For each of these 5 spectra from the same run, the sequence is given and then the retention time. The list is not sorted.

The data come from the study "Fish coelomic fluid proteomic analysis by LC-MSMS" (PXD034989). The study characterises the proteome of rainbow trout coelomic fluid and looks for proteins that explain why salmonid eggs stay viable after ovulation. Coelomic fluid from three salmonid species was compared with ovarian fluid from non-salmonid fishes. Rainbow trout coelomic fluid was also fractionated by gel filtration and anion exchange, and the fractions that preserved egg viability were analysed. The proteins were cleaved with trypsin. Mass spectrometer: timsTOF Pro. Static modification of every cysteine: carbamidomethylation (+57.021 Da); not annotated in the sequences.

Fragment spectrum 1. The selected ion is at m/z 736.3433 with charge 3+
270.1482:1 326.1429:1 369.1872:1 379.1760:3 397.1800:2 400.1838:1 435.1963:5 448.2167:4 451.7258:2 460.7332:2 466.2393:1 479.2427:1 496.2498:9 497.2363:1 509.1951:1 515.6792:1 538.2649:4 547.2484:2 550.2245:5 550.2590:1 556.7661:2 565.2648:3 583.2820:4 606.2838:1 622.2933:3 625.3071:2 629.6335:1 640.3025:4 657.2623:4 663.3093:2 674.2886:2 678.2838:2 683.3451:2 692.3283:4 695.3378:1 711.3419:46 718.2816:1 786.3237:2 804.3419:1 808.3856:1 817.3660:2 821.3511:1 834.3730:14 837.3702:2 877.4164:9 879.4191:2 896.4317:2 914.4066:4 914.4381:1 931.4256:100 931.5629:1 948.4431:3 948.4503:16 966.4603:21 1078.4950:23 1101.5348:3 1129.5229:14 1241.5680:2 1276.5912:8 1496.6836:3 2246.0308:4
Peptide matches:
  SHTAVSGAPSAYFPVGQDCQK (prob. 99%)
Annotated peaks:
435.1963 → y3
550.2245 → y4
678.2838 → y5
834.3730 → y7
931.4256 → y8
1078.4950 → y9
1241.5680 → y10
1496.6836 → y13
326.1429 → b3
397.1800 → b4
496.2498 → b5
583.2820 → b6
640.3025 → b7
711.3419 → b8
808.3856 → b9
448.2167 → b10^2
966.4603 → b11
1129.5229 → b12
565.2648 → b12^2
1276.5912 → b13
718.2816 → y6-NH3
914.4066 → y8-NH3
379.1760 → b4-H2O
622.2933 → b7-H2O
877.4164 → b10-H2O
948.4503 → b11-H2O
369.1872 → a4
683.3451 → a8
1101.5348 → a12
400.1838 → int VGQD
497.2363 → int PVGQD
657.2623 → int PVGQDC
663.3093 → int PSAYFP
RT (min): 45.2

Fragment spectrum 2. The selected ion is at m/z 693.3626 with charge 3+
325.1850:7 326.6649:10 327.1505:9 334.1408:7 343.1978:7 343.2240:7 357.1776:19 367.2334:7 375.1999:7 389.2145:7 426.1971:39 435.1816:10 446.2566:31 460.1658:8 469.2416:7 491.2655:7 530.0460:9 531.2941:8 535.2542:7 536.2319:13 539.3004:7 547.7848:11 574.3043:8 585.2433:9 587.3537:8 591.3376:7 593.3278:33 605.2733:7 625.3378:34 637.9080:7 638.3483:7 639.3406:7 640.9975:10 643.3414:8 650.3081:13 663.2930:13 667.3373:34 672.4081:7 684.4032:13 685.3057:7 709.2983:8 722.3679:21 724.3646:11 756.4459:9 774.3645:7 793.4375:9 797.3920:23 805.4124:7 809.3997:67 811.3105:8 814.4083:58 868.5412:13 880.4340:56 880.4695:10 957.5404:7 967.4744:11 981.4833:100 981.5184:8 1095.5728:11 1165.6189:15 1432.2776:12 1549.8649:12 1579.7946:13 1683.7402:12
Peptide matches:
  DNPVIQFVAITASEFEGLK (prob. 99%)
Annotated peaks:
446.2566 → y4
593.3278 → y5
722.3679 → y6
809.3997 → y7
880.4340 → y8
981.4833 → y9
547.7848 → y10^2
1165.6189 → y11
426.1971 → b4
667.3373 → b6
814.4083 → b7
574.3043 → y11-H2O^2
650.3081 → b6-NH3
797.3920 → b7-NH3
967.4744 → b9-NH3
639.3406 → a6
334.1408 → int FEG
375.1999 → int QFV
389.2145 → int IQF
435.1816 → int ASEF
684.4032 → int PVIQFV
RT (min): 102.1

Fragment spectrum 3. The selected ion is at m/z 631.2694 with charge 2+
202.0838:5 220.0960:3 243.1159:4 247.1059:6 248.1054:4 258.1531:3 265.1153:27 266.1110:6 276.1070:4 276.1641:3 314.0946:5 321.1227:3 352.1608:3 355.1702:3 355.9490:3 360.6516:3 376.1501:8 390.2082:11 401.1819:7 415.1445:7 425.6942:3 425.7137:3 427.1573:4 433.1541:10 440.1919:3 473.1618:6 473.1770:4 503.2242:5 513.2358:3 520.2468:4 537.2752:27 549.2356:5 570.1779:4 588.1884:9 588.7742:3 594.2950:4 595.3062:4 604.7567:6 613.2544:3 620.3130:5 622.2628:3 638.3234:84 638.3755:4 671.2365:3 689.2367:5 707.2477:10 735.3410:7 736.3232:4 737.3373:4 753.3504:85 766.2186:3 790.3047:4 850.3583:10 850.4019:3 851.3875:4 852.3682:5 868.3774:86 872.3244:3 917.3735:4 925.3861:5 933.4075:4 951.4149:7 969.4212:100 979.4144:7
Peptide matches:
  EYTDDTFNTR (prob. 99%)
Annotated peaks:
276.1641 → y2
390.2082 → y3
537.2752 → y4
638.3234 → y5
753.3504 → y6
868.3774 → y7
969.4212 → y8
872.3244 → b7
258.1531 → y2-H2O
520.2468 → y4-NH3
620.3130 → y5-H2O
735.3410 → y6-H2O
736.3232 → y6-NH3
850.3583 → y7-H2O
951.4149 → y8-H2O
376.1501 → b3-H2O
707.2477 → b6-H2O
265.1153 → a2
622.2628 → precursor-H2O^2
433.1541 → int TDDT
RT (min): 26.1

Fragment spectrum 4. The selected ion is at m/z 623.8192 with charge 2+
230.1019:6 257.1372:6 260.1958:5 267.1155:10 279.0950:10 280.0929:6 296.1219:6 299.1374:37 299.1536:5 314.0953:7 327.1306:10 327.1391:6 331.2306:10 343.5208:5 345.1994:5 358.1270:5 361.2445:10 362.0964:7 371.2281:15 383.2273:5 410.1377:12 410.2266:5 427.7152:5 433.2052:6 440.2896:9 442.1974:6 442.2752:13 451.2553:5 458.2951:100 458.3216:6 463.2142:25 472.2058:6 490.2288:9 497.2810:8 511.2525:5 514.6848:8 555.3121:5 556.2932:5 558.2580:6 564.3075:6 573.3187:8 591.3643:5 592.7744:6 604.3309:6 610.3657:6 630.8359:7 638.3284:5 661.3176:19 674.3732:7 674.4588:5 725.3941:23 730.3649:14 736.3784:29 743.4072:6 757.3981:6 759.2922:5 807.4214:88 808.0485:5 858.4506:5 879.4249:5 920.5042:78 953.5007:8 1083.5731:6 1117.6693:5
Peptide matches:
  YYLAYDPTLK (prob. 99%)
Annotated peaks:
260.1958 → y2
361.2445 → y3
458.2951 → y4
573.3187 → y5
736.3784 → y6
807.4214 → y7
920.5042 → y8
1083.5731 → y9
327.1306 → b2
511.2525 → b4
440.2896 → y4-H2O
555.3121 → y5-H2O
556.2932 → y5-NH3
299.1374 → a2
279.0950 → int YD
463.2142 → int LAYD
RT (min): 57.2

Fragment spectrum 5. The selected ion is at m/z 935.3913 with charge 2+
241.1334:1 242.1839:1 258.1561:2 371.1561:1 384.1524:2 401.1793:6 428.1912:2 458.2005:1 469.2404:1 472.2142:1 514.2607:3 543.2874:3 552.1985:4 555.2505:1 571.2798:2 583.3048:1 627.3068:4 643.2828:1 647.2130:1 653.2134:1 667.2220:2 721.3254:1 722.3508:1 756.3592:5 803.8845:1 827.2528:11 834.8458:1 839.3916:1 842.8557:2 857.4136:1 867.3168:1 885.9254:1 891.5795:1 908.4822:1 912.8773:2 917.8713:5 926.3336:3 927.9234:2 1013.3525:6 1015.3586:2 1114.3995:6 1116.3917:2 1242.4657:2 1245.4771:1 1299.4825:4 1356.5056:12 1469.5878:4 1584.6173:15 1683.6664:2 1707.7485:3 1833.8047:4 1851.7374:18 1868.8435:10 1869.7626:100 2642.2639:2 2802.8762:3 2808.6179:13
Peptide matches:
  WVDLGGQTSVCDCCGR (prob. 99%)
Annotated peaks:
552.1985 → y4
667.2220 → y5
827.2528 → y6
926.3336 → y7
1013.3525 → y8
1114.3995 → y9
1242.4657 → y10
1299.4825 → y11
1356.5056 → y12
1469.5878 → y13
1584.6173 → y14
1683.6664 → y15
401.1793 → b3
514.2607 → b4
571.2798 → b5
756.3592 → b7
857.4136 → b8
839.3916 → b8-H2O
258.1561 → a2
543.2874 → a5
1869.7626 → precursor
RT (min): 48.1